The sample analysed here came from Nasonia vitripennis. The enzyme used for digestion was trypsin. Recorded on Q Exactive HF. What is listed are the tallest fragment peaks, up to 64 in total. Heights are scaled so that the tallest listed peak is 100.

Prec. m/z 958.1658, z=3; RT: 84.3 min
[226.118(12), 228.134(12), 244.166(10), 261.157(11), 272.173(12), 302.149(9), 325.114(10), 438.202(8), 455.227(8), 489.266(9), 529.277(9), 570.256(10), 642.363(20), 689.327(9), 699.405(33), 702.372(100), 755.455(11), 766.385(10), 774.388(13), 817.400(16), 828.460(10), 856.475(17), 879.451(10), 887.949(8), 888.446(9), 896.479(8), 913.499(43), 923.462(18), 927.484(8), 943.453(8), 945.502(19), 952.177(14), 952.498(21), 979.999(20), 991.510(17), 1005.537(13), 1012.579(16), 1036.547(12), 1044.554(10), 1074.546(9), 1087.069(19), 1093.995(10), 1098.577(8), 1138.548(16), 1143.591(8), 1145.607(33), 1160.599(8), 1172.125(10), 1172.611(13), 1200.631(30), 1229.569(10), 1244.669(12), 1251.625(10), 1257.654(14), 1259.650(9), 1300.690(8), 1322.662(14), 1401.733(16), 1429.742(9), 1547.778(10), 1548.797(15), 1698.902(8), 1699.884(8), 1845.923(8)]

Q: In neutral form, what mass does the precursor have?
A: Take the m/z, subtract 1.00728, multiply what remains by 3, and you get 2871.476 Da.

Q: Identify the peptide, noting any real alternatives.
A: QGSSLGGLTLLAEDTNAVTVKDPWFPR, confident

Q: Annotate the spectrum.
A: 702.372 = y_5+, 1145.607 = y_9+, 1200.631 = y_22++, 952.498 = precursor-NH3+++, 979.999 = y_17++, 1087.069 = y_19++, 945.502 = y_7+, 923.462 = y_16++, 817.400 = y_6+, 952.177 = precursor-H2O+++, 272.173 = y_2+, 1036.547 = y_18++, 228.134 = int. LGG, 1244.669 = y_10+, 570.256 = b_7-NH3+, 1172.125 = y_21++, 1044.554 = y_8+, 888.446 = y_15++ 13C, 1429.742 = y_12+, 1300.690 = y_24++, 455.227 = b_5-H2O+, 1143.591 = y_20++, 1845.923 = y_16+, 896.479 = b_10-H2O+, 887.949 = y_15++, 927.484 = y_7-H2O+
Probably co-isolated: ILNGELDHLPEVAFYM[Oxidation]VGPIEEVAAK, 3+, precursor 957.49. Ions: 856.475 = y_8+, 913.499 = y_9+, 1005.537 = b_9+, 1322.662 = y_12+, 1401.733 = b_13+, 1548.797 = b_14+